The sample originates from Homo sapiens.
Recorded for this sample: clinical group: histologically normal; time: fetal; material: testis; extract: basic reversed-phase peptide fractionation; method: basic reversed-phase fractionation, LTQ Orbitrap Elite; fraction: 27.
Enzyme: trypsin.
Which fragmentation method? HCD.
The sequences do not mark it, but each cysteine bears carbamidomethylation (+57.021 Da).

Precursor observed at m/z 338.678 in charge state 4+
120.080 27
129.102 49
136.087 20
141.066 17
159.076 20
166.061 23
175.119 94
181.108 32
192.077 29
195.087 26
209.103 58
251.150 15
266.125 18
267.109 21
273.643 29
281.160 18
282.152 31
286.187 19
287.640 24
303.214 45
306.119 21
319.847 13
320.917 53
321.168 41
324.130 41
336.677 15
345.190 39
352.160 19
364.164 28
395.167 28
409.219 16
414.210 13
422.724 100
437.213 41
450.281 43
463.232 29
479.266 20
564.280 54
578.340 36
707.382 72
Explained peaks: 422.724 -> y6++, 175.119 -> y1, 707.382 -> y5, 209.103 -> b2, 320.917 -> y10++++, 303.214 -> y2, 450.281 -> y3, 324.130 -> internal HGE, 321.168 -> y10++++ 13C, 437.213 -> internal HGEL, 345.190 -> y5-H2O++, 578.340 -> y4, 181.108 -> a2, 282.152 -> y6+++, 395.167 -> b4, 120.080 -> immonium F, 195.087 -> internal HG, 306.119 -> internal HGE-H2O, 267.109 -> internal HE, 479.266 -> y7++, 286.187 -> y2-NH3, 281.160 -> y4-NH3++, 266.125 -> b3, 251.150 -> internal LH, 414.210 -> y6-NH3++, 319.847 -> y7+++
Peptide call: AHGELHEQFKR (almost certain, 99%)
Mods: none
Formula: C59H90N20O17
Explained intensity: 72%
Cleavages seen: 10 of 10
From protein: Dedicator of cytokinesis protein 7 (DOCK7, Q96N67)
Taxon: Homo sapiens
Order not fixed by the main ion series: none